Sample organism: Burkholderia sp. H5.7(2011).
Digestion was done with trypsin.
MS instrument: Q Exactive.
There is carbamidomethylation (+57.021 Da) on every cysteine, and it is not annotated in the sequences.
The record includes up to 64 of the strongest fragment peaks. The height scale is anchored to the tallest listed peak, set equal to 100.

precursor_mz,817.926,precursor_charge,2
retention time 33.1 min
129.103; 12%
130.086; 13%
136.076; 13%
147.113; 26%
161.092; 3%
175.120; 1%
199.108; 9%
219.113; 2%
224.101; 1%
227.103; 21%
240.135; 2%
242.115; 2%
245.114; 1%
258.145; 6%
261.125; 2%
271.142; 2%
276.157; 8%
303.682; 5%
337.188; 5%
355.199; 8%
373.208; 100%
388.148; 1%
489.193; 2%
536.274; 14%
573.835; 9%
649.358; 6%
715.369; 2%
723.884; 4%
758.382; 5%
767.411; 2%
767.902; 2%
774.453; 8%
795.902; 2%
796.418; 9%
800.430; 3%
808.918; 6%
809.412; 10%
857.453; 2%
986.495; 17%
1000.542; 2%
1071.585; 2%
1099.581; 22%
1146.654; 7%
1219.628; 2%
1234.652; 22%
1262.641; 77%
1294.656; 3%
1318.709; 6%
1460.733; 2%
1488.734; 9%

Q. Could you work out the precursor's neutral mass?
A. 1633.837 Da, the result of (m/z minus 1.00728) times 2.

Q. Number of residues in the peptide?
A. Number of residues: 14.

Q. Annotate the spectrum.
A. 373.21 (y3), 1262.64 (b11), 147.11 (y1), 1099.58 (b10), 1234.65 (a11), 227.10 (int. PE), 986.50 (b9), 536.27 (y4), 136.08 (imm Y), 130.09 (y1-17), 129.10 (y1-18), 809.41 (precursor-17^2), 1488.73 (b13), 573.84 (y9^2), 199.11 (int. PE-28), 355.20 (y3-18), 276.16 (y2), 1146.65 (y9), 808.92 (precursor-18^2), 1318.71 (y11), 258.15 (y2-18), 649.36 (y5), 758.38 (b7), 723.88 (y12^2), 161.09 (a2), 1071.59 (a10), 715.37 (y12-17^2), 767.41 (y13^2), 489.19 (b5), 857.45 (b8), 261.13 (int. YP), 388.15 (int. SQGD)

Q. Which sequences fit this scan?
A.
  TSQGDIRVELYPEK, 99%

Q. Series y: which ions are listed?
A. y1, y2, y3, y4, y5, y9, y11, y12 and y13.

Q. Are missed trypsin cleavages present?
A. 1 left uncut: after R7.

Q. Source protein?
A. Peptidyl-prolyl cis-trans isomerase (WT26_14590, A0A1B4PT90, Burkholderia cepacia), residues 38 to 51; the same sequence is also encoded elsewhere (other genes: 8).